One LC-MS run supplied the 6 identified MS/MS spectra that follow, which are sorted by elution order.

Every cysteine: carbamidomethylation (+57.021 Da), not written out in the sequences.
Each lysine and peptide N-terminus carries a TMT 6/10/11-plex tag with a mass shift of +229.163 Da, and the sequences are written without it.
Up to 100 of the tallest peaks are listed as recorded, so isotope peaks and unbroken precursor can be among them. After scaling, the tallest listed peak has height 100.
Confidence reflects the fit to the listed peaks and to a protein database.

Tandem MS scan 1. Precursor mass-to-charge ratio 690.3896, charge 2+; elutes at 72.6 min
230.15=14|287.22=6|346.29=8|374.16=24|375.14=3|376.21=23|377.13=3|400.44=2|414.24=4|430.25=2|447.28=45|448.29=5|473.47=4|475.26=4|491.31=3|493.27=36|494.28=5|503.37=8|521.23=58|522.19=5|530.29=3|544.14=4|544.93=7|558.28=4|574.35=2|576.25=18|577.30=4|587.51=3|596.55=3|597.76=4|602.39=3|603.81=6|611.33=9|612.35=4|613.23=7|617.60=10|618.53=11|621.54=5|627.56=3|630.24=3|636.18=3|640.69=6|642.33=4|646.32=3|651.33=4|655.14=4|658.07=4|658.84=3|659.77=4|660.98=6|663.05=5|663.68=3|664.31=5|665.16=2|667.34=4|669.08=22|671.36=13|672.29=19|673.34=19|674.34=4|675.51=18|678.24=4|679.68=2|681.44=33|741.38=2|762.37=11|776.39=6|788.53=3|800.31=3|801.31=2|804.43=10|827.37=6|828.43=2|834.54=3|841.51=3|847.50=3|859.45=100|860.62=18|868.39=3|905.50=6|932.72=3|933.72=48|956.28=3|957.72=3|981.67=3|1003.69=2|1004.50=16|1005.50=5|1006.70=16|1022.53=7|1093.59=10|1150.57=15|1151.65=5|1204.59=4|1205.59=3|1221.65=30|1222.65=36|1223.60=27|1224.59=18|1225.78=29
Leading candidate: GSFPWQ(+0.98)AK
Reliability: high, 99%
Mods: deamidation on Q6
Labelled peaks: 376.21 y1 +K, 447.28 y2 +A, 576.25 y3 +Q(+0.98), 762.37 y4 +W, 859.45 y5 +P, 1006.70 y6 +F, 1093.59 y7 +S, 287.22 b1 +G, 374.16 b2 +S, 521.23 b3 +F, 804.43 b5 +PW, 1004.50 b7 +Q(+0.98)A, 558.28 y3-18, 503.37 b3-18, 346.29 a2, 493.27 a3, 776.39 a5, 681.44 precursor-18^2+, 375.14 b2 isotope, 377.13 y1 isotope, 448.29 y2 isotope, 522.19 b3 isotope, 577.30 y3 isotope, 860.62 y5 isotope, 1005.50 b7 isotope

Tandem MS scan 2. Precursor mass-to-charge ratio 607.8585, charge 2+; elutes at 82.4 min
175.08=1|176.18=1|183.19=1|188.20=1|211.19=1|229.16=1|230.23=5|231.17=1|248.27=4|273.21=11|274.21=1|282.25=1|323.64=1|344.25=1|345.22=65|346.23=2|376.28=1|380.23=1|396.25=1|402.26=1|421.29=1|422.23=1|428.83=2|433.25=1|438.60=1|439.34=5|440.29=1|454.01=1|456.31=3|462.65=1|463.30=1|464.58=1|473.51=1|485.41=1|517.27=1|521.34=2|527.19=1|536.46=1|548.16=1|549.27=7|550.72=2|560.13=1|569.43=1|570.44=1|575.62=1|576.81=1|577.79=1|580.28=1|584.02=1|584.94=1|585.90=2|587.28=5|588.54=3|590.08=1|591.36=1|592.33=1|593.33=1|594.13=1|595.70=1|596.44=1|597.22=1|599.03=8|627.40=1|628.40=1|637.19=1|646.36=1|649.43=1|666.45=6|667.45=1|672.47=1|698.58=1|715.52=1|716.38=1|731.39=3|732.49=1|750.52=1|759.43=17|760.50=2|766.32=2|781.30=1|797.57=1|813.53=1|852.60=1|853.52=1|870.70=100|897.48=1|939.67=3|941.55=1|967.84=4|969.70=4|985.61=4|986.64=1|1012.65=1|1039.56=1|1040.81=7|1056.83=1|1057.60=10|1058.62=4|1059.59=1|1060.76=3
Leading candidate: N(+0.98)GFPLPLAR
Reliability: high, 99%
Mods: deamidation on N1
Labelled peaks: 456.31 y4, 666.45 y6 +PL, 870.70 y8 +GF, 345.22 b1 +N(+0.98), 549.27 b3 +GF, 759.43 b5 +PL, 969.70 b7 +PL, 1040.81 b8 +A, 439.34 y4-17, 731.39 a5, 599.03 precursor-18^2+, 440.29 y4-17 isotope, 667.45 y6 isotope, 760.50 b5 isotope

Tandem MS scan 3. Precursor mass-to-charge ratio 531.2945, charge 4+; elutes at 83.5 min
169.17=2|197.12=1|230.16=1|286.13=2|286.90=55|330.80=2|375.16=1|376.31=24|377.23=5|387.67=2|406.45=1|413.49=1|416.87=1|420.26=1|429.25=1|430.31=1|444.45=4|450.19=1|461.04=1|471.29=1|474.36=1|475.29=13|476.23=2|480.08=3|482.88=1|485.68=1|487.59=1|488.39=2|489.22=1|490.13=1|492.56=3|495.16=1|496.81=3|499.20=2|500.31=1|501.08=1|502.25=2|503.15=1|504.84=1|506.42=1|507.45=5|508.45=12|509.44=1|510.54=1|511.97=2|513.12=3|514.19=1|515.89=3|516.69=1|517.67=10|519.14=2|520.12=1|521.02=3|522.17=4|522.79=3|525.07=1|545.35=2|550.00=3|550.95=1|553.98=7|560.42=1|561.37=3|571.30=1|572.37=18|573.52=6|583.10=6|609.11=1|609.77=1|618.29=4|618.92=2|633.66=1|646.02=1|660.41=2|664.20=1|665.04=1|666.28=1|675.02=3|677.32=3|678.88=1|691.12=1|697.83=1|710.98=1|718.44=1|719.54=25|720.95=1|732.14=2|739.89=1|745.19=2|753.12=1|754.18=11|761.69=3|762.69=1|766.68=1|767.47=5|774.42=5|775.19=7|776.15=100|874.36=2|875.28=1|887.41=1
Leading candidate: TVMVNIENPEGIPVK with an aluminium ion in place of three protons (+23.958 Da) (unlocalised)
Reliability: fairly high, 90%
Labelled peaks: 376.31 y1 +K, 475.29 y2 +V, 572.37 y3 +P, 286.90 y3^2+, 496.81 y7^2+, 553.98 y8^2+ +N, 618.29 y9^2+ +E, 675.02 y10^2+ +I, 732.14 y11^2+ +N, 561.37 b3 +TVM, 774.42 b5 +VN, 719.54 b11^2+, 776.15 b12^2+ +I, 377.23 y1 isotope, 476.23 y2 isotope, 573.52 y3 isotope

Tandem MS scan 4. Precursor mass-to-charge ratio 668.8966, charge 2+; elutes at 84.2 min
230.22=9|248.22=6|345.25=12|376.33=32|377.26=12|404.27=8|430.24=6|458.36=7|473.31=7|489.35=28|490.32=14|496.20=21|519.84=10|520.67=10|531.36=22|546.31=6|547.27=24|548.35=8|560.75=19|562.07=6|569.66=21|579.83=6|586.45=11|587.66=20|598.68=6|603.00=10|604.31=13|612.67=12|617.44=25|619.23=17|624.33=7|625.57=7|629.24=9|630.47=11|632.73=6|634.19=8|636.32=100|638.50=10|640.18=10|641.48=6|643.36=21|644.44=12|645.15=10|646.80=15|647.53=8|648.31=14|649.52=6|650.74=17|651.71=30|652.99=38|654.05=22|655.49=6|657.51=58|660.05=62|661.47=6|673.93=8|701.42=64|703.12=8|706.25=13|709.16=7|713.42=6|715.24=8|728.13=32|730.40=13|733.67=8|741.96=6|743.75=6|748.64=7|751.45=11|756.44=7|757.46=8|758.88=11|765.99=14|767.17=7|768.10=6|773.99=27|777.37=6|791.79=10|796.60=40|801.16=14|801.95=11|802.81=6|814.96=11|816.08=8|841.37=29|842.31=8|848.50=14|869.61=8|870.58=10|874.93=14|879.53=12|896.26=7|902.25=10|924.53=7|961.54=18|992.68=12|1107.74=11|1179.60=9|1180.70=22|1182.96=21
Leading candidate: DLQN(+0.98)FLK
Reliability: high, 98%
Mods: deamidation on N4
Labelled peaks: 376.33 y1 +K, 489.35 y2 +L, 636.32 y3 +F, 751.45 y4 +N(+0.98), 879.53 y5 +Q, 992.68 y6 +L, 345.25 b1 +D, 458.36 b2 +L, 586.45 b3 +Q, 701.42 b4 +N(+0.98), 848.50 b5 +F, 961.54 b6 +L, 430.24 a2, 660.05 precursor-18^2+

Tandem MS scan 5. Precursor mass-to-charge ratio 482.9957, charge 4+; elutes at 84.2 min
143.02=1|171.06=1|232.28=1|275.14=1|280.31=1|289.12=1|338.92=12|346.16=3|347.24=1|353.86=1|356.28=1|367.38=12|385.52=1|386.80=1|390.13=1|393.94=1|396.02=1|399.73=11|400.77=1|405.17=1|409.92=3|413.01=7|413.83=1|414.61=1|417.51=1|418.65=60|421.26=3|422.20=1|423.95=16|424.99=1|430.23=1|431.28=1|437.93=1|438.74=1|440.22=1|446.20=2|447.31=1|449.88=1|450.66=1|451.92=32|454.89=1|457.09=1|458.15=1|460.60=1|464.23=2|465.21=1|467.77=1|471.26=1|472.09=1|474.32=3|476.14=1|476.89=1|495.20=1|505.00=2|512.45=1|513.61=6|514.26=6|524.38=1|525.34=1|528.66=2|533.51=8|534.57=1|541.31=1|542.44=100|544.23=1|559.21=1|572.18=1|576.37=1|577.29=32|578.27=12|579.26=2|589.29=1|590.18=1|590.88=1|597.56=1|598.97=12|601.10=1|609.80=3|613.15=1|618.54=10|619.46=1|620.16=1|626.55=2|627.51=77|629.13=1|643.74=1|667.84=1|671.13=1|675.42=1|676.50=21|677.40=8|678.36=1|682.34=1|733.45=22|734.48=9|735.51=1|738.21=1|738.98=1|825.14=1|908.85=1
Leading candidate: FSLVGIGGQDLNEGNR and an aluminium ion in place of three protons (+23.958 Da), position not fixed by the fragments
Reliability: fairly high, 90%
Labelled peaks: 346.16 y3 +GNR, 421.26 y7^2+, 513.61 y9^2+ +GQ, 542.44 y10^2+ +G, 598.97 y11^2+ +I, 627.51 y12^2+ +G, 577.29 b3 +FSL, 676.50 b4 +V, 338.92 b4^2+, 367.38 b5^2+ +G, 423.95 b6^2+ +I, 618.54 y12-18^2+, 733.45 b5 or y14^2+, 578.27 b3 isotope, 677.40 b4 isotope

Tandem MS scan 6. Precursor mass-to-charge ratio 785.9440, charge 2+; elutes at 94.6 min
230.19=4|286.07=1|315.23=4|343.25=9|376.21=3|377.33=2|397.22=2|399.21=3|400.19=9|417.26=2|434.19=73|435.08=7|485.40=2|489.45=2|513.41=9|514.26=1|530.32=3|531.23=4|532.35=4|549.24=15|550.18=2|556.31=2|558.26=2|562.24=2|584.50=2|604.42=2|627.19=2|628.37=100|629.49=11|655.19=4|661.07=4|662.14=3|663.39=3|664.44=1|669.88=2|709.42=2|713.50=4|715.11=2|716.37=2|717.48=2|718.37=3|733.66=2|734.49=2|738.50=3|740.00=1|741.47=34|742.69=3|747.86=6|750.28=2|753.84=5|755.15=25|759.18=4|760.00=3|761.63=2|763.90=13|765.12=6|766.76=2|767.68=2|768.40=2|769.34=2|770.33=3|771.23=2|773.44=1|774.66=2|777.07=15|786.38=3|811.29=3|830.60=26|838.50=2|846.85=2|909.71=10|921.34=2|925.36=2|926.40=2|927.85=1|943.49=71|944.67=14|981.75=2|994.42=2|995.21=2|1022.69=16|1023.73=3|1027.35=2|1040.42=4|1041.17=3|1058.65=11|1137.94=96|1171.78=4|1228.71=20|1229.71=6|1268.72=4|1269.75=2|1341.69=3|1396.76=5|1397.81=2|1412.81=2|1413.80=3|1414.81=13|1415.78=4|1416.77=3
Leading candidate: IGLDLPALN(+0.98)MQR
Reliability: high, 99%
Mods: deamidation on N9
Labelled peaks: 434.19 y3 +MQR, 549.24 y4 +N(+0.98), 830.60 y7 +PAL, 943.49 y8 +L, 1058.65 y9 +D, 1228.71 y11 +GL, 343.25 b1 +I, 400.19 b2 +G, 513.41 b3 +L, 628.37 b4 +D, 741.47 b5 +L, 838.50 b6 +P, 909.71 b7 +A, 1022.69 b8 +L, 1268.72 b10 +N(+0.98)M, 1396.76 b11 +Q, 531.23 y4-18, 315.23 a1, 485.40 a3, 713.50 a5, 777.07 precursor-18^2+, 435.08 y3 isotope, 514.26 b3 isotope, 550.18 y4 isotope, 629.49 b4 isotope, 944.67 y8 isotope, 1023.73 b8 isotope, 1229.71 y11 isotope, 1269.75 b10 isotope, 1397.81 b11 isotope

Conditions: Species: Homo sapiens. Experimental condition: material: bronchoalveolar lavage fluid supernatant; mixed groups: active TB pretreatment and end of treatment in one TMT set; extract: albumin and IgG depleted, C18 StageTip fractionated peptides; fraction: fraction 6. Peptides were generated by digestion with trypsin. Spectra were recorded on Orbitrap Fusion Lumos using CID fragmentation. Fragment tolerance: 0.5 m/z.